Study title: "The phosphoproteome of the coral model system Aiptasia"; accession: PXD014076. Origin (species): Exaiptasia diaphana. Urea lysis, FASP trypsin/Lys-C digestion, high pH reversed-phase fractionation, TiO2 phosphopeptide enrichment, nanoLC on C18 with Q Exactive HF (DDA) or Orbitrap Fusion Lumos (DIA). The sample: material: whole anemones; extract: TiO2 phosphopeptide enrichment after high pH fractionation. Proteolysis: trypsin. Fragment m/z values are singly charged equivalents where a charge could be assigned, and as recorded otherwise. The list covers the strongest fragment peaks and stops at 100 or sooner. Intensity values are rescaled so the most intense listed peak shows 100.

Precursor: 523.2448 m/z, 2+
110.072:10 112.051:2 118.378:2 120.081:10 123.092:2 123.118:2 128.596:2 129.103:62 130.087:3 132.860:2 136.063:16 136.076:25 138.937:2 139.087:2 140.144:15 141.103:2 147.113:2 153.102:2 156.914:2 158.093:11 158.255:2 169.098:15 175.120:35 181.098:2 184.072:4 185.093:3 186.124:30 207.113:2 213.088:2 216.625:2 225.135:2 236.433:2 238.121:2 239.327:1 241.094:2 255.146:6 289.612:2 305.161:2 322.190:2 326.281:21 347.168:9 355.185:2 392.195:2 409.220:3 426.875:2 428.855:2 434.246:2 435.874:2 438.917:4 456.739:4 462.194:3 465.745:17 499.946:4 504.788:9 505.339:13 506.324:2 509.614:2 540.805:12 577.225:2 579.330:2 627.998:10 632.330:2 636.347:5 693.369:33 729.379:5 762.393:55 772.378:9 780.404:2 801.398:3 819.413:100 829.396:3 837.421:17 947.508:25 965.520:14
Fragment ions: 819.41 y9-98 | 762.39 y8-98 | 175.12 y1 | 693.37 y7 | 186.12 b2 | 169.10 b2-17 | 158.09 y1-17 | 120.08 Imm-F | 255.15 b3-98 | 636.35 y6 | 409.22 y3 | 392.20 y3-17 | 322.19 y2 | 579.33 y5 | 305.16 y2-17
Likeliest peptide: KGS[Phospho]GGGLSFR, 99%
Mods: phosphorylation on S3 | Molecular formula: C41H69N14O16P | Calculated monoisotopic mass: 1044.4754 Da | Precursor mass error: -0.3 ppm | Bonds covered: 7 of 9 | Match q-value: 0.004 | Order not shown by the fragments: K1-G2, G6-L7